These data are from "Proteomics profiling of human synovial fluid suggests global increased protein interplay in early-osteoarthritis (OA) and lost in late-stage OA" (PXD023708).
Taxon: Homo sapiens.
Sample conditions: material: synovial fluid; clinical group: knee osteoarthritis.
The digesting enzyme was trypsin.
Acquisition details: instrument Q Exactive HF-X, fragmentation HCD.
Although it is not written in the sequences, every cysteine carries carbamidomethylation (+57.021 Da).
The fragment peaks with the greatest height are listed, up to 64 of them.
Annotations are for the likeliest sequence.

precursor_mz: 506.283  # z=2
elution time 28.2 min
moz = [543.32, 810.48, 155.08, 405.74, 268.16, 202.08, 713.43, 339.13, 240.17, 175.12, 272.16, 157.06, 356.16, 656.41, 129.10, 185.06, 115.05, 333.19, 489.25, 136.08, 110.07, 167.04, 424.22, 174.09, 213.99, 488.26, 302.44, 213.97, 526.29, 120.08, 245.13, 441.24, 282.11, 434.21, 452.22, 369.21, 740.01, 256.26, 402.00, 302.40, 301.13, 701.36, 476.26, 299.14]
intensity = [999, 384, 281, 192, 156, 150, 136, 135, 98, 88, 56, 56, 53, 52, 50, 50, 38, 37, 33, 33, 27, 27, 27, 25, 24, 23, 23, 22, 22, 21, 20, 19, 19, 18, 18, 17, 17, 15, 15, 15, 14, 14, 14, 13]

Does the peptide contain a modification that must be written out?
Modifications to report: none.

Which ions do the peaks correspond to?
y1 175.12
y3 333.19
y5 543.32
y5++ 272.16
y6 656.41
y7 713.43
y8 810.48
y8++ 405.74
b2 202.08
b3 299.14
b4 356.16
y5-NH3 526.29
b2-NH3 185.06
b3-NH3 282.11
b4-NH3 339.13
b5-NH3 452.22
a2 174.09
int. PG 155.08
int. PGI 268.16
int. PIGT 369.21

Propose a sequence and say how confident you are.
SNPGIPIGTR 99%

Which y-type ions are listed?
y1, y3, y5, y6, y7 and y8.

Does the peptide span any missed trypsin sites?
Missed sites: 0.

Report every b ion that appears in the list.
b2, b3 and b4.

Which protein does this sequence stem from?
Complement factor B (CFB, P00751), residues 166 to 175.